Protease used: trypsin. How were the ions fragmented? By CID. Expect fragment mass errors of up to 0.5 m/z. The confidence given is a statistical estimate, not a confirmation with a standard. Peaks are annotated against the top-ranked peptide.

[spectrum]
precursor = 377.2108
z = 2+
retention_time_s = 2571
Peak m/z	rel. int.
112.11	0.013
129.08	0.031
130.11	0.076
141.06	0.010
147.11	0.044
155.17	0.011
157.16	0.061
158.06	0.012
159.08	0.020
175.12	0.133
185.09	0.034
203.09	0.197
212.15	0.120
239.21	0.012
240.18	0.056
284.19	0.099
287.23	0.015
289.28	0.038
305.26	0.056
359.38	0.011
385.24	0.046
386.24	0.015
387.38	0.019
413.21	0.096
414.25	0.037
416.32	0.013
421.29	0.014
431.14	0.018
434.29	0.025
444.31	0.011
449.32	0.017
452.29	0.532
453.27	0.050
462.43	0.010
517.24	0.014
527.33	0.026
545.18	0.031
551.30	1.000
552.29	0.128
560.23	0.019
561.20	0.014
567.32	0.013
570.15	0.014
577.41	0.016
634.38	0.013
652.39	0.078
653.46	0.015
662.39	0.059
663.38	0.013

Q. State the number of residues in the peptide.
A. 7 residues long.

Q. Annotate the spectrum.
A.
* 147.11 = y1
* 305.26 = y3
* 452.29 = y4
* 551.30 = y5
* 652.39 = y6
* 203.09 = b2
* 129.08 = y1-H2O
* 130.11 = y1-NH3
* 434.29 = y4-H2O
* 185.09 = b2-H2O
* 284.19 = b3-H2O
* 175.12 = a2
* 453.27 = y4 M+1
* 552.29 = y5 M+1
* 653.46 = y6 M+1

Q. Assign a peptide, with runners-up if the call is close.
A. TTVFGTK, confident, 99%

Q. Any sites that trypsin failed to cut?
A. Missed sites: 0.

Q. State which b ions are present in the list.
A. b2.

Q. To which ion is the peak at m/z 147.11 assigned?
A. The identity of the m/z 147.11 peak is y1: the last residue (K), charge 1+.

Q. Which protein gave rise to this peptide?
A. Flagellin (B9G79_15400, A0A1Z3NBK6, Bdellovibrio bacteriovorus), residues 129 to 135; the same sequence is also encoded elsewhere (other genes: 1).